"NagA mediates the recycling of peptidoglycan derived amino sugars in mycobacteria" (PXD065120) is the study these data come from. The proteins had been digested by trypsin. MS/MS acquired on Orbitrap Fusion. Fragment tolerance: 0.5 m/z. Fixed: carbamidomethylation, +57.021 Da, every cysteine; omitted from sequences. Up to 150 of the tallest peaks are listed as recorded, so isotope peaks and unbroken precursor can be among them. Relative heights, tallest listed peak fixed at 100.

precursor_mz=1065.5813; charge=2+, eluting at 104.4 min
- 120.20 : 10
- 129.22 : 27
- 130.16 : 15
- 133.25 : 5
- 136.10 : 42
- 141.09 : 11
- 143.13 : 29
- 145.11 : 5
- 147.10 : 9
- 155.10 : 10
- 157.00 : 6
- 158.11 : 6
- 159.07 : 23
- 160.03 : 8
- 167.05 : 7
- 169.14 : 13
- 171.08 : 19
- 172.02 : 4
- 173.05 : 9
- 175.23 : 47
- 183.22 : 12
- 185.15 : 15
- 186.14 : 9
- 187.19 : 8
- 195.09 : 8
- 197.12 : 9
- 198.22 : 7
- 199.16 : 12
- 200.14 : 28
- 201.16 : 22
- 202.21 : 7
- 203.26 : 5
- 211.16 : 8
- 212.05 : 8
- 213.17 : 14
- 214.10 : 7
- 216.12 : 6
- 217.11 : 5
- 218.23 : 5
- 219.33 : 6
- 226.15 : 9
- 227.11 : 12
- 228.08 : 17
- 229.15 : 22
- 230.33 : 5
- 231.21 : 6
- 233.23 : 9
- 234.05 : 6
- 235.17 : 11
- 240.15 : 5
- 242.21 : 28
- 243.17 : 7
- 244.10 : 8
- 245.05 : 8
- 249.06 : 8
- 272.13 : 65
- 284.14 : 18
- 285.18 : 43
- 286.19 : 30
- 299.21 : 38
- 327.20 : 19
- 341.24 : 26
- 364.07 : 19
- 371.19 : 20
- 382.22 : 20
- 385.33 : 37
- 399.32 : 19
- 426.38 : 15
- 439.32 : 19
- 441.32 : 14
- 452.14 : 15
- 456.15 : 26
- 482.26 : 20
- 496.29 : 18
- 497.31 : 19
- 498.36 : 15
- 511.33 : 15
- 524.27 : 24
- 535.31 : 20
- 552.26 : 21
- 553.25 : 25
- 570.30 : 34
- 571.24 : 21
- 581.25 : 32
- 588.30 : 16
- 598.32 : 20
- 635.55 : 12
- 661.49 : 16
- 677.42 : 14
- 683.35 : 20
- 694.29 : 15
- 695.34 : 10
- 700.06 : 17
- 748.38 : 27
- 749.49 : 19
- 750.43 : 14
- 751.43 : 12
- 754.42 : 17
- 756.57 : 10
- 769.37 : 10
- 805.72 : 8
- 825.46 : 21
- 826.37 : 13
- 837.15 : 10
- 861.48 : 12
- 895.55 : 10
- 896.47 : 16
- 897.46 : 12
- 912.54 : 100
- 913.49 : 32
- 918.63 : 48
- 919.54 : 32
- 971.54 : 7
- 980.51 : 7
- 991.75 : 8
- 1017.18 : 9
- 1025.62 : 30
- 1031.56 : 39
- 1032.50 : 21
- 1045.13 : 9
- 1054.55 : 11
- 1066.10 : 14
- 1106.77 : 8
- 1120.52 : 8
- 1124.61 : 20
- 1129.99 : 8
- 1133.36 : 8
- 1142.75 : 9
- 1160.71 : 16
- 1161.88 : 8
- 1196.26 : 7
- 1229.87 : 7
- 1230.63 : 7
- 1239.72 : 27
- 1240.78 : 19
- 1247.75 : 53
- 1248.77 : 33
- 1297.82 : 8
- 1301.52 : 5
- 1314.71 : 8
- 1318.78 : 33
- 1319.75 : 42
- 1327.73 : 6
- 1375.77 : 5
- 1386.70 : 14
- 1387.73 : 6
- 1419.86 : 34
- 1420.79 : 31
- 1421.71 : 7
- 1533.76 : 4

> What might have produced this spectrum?
AAGINNGLTASELGLSYLLPR [0.99]

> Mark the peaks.
imm Y	136.10
b(2)	143.13
y(1)	175.23
b(3)	200.14
y(2)	272.13
y(3)	385.33
a(5)	399.32
y(4)	498.36
b(6)-NH3	524.27
a(7)	570.30
b(7)-NH3 or y(10)++	581.25
b(7)	598.32
y(5)	661.49
a(8)	683.35
y(6)	748.38
y(7)	861.48
y(8)	918.63
y(8) isotope	919.54
y(9)	1031.56
y(9) isotope	1032.50
y(10)-H2O	1142.75
y(10)	1160.71
y(10) isotope	1161.88
y(11)-H2O	1229.87
y(11)	1247.75
y(11) isotope	1248.77
y(12)	1318.78
y(13)	1419.86
y(13) isotope	1420.79